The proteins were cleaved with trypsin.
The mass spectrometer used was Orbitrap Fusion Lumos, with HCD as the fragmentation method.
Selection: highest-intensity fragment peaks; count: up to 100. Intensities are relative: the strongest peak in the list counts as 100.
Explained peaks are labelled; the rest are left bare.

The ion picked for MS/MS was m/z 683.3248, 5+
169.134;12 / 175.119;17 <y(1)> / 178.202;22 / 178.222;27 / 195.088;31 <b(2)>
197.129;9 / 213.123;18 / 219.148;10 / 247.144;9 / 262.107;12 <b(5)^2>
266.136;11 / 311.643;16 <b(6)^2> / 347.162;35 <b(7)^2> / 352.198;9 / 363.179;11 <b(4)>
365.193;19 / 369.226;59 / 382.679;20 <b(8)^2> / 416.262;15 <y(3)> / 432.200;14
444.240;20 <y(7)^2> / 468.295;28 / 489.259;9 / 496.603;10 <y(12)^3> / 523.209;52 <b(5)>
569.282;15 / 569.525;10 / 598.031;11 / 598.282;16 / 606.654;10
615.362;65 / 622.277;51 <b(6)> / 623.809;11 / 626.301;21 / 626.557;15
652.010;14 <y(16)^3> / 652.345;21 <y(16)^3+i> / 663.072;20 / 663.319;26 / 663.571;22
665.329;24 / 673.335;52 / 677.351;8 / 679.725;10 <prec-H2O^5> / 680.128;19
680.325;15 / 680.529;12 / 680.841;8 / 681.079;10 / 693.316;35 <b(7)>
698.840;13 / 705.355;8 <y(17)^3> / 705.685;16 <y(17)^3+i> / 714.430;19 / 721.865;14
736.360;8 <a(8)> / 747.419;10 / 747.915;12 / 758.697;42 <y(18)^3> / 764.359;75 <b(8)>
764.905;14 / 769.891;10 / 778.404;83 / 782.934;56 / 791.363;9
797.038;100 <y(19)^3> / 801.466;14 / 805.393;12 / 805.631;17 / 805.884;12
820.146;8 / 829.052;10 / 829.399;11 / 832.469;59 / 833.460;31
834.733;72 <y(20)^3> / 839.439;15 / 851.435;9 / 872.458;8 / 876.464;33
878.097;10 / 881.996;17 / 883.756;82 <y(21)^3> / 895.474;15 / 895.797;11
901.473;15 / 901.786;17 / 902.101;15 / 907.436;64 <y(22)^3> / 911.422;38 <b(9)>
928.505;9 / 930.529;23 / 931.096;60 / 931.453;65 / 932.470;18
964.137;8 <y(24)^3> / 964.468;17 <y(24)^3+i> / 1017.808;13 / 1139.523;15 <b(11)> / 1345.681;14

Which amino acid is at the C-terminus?
R, arginine.

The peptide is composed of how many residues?
Residues: 29.

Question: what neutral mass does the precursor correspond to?
Neutral mass: 3411.588 Da; formula: (m/z − 1.00728) × 5.

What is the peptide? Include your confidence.
HGPAC(cam)VAAFLDC(cam)C(cam)HLSETLTREAREDQLR
Confidence in the match: 99%

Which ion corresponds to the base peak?
m/z: 797.038 | Ion: y(19)^3 | Description: the last 19 residues (DCCHLSETLTREAREDQLR), charge 3+

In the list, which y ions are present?
y1, y3, y7, y12, y16, y17, y18, y19, y20, y21, y22 and y24.